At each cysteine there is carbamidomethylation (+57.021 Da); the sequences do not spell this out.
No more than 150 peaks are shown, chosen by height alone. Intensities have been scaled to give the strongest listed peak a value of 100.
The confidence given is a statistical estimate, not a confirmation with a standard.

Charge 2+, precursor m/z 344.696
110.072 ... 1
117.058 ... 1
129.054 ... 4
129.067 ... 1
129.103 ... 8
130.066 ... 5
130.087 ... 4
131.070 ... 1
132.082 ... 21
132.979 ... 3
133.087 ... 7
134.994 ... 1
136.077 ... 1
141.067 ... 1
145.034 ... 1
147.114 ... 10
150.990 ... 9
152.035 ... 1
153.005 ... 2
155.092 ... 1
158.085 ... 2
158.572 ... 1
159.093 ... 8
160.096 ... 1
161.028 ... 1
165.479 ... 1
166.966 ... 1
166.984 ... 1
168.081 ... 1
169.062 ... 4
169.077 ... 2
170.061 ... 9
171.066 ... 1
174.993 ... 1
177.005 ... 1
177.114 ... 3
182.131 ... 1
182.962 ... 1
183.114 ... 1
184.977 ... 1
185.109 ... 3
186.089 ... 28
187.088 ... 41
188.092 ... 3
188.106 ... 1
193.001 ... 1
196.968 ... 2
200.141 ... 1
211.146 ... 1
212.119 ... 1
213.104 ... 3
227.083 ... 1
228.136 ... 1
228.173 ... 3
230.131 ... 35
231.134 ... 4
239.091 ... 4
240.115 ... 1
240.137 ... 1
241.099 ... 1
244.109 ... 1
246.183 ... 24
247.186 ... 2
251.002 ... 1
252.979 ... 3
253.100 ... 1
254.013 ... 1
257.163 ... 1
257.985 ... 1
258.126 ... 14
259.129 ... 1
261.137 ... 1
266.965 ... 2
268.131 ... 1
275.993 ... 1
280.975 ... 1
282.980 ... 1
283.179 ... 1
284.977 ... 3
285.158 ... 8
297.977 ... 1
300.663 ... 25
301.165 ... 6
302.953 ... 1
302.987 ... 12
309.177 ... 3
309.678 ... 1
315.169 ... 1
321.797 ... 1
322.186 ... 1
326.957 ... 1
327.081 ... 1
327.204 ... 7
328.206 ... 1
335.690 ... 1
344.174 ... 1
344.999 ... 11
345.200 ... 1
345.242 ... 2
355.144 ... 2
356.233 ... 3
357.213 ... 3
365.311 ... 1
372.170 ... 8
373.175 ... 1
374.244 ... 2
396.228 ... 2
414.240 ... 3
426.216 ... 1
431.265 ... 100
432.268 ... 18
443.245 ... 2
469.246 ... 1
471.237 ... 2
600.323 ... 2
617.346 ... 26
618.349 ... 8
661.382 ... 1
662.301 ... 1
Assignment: AWGQVK [0.99]
Elemental formula: C32H49N9O8
Matched intensity: 65%
Taxon: Homo sapiens
Observed mass: 687.377 Da
Ion assignments:
y1-H2O	129.103
y1-NH3	130.087
y1	147.114
Imm-W	159.093
Imm-W iso1	160.096
int. GQ	186.089
int. QV-CO	200.141
int. QV	228.136
y2-H2O	228.173
a2	230.131
a2 iso1	231.134
b2-H2O	240.115
int. WG	244.109
y2	246.183
y2 iso1	247.186
b2	258.126
b2 iso1	259.129
int. GQV	285.158
y5-NH3(2+)	300.663
y5-NH3(2+) iso1	301.165
y5(2+)	309.177
y5(2+) iso1	309.678
precursor-H2O(2+)	335.690
y3-H2O	356.233
y3-NH3	357.213
int. WGQ	372.170
int. WGQ iso1	373.175
y3	374.244
y4-NH3	414.240
y4	431.265
y4 iso1	432.268
int. WGQV	471.237
y5-NH3	600.323
y5	617.346
y5 iso1	618.349

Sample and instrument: The sample analysed here came from Homo sapiens. Fragmentation method: HCD.